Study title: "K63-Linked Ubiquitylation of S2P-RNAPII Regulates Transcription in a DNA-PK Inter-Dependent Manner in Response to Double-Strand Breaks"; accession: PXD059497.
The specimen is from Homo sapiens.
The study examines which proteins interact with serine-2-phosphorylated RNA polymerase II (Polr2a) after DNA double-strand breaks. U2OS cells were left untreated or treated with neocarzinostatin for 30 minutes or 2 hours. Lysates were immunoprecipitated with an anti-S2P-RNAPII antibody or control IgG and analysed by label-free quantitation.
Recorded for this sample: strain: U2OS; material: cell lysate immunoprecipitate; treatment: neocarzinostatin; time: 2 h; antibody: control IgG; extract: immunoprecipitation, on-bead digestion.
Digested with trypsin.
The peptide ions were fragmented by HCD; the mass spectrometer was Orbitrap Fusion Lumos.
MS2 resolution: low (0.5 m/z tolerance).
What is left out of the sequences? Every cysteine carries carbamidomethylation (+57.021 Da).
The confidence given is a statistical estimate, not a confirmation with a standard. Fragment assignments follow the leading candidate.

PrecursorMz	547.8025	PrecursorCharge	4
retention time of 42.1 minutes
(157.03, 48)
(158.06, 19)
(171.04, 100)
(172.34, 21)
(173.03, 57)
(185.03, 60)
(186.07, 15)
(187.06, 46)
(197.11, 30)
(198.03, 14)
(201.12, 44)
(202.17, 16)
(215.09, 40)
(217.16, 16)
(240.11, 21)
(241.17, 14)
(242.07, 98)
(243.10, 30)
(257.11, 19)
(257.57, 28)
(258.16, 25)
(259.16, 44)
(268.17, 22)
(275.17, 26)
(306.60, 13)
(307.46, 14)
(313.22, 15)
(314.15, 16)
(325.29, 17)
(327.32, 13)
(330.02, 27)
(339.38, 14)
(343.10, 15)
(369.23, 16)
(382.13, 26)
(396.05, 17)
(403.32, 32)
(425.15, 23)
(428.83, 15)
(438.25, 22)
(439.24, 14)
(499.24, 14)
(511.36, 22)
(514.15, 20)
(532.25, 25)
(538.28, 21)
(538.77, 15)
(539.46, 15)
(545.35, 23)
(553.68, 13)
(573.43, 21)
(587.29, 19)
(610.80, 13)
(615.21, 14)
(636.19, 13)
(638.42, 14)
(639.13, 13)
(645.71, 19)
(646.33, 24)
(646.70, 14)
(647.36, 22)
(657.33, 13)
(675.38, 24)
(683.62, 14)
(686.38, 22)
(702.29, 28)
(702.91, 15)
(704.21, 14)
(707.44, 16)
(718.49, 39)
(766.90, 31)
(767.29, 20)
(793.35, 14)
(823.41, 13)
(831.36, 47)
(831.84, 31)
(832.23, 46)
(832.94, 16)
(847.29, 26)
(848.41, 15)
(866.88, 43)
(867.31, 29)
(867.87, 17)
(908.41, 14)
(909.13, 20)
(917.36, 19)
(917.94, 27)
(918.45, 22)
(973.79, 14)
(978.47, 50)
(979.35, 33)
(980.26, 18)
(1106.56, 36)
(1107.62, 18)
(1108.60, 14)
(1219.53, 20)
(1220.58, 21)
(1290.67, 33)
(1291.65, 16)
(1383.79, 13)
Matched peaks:
y2+ +KK	275.17
y3+ +K	403.32
y4+ +E	532.25
y5+ +D	647.36
y6+ +A	718.49
y7+ +E	847.29
y8+ +M	978.47
y9+ +K	1106.56
y10++ +L	610.80
y11+ +A	1290.67
y11++	646.33
y12++ +I	702.29
y13++ +E	766.90
y14++ +E	831.36
y15++ +A	866.88
y16++ +T	917.94
b2+ +LG	171.04
b3+ +A	242.07
y2-NH3+	258.16
b5-H2O+	438.25
y7+ isotope	848.41
y8+ isotope	979.35
y9+ isotope	1107.62
y11+ isotope	1291.65
ID: LGALTAEEIALKMEADEKKK
Reliability: secure
Precursor mass error: -0.5 ppm
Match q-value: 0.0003
Protein: KRR1 small subunit processome component homolog (KRR1, Q13601)
Residues: 358-377
Order taken from the database: L1-G2